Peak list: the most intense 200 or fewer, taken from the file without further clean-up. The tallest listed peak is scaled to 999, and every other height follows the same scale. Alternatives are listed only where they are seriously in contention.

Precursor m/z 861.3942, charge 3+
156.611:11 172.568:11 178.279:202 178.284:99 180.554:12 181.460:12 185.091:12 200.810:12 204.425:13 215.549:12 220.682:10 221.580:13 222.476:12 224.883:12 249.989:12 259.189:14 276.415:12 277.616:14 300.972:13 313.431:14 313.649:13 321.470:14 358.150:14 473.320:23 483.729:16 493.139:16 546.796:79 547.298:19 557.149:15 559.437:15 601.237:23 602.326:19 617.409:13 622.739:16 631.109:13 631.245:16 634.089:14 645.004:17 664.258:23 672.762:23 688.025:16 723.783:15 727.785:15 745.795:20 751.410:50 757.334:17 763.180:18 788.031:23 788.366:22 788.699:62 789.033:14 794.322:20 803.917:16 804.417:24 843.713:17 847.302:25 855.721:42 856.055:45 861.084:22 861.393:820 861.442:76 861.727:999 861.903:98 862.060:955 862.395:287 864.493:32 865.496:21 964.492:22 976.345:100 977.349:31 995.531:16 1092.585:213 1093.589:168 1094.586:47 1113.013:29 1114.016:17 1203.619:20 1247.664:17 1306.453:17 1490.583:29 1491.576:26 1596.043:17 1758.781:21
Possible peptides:
#1 YGHNEMDEPSTTQPMLYDAVRK 0.90
PTMs: none
Elemental formula: C110H168N30O38S2
Theoretical neutral mass: 2581.1577 Da
Share of listed intensity explained: 78%
Bond coverage: 11 of 21
Protein match: 2-oxoglutarate dehydrogenase E1 component (odhA, P23129)
Taxon: Bacillus subtilis
Neutral mass: 2581.161 Da
Fragment matches: {"185.091": "int PS", "358.150": "b3+", "473.320": "y4+", "546.796": "y9++", "547.298": "y9++ isotope", "601.237": "b5+", "631.245": "b11++", "672.762": "b12-H2O++", "745.795": "b13++", "751.410": "y6+", "788.031": "y20+++", "788.366": "y20+++ isotope", "794.322": "b14++", "803.917": "y14++", "804.417": "y14++ isotope", "847.302": "b7+", "855.721": "parent-NH3+++", "856.055": "parent-NH3+++ isotope", "861.393": "parent+++", "861.727": "parent+++ isotope", "862.060": "parent+++ 2nd isotope", "862.395": "parent+++ 3rd isotope", "864.493": "y7+", "865.496": "y7+ isotope", "976.345": "b8+", "977.349": "b8+ isotope", "995.531": "y8+", "1092.585": "y9+", "1093.589": "y9+ isotope", "1094.586": "y9+ 2nd isotope", "1113.013": "y19++", "1203.619": "y10-NH3+", "1490.583": "b13+", "1491.576": "b13+ isotope"}

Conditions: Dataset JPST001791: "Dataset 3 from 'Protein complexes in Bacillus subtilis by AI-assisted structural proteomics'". Material from Bacillus subtilis subsp. subtilis str. 168 was analysed. The proteins underwent trypsin digestion. Instrument = Orbitrap Fusion Lumos.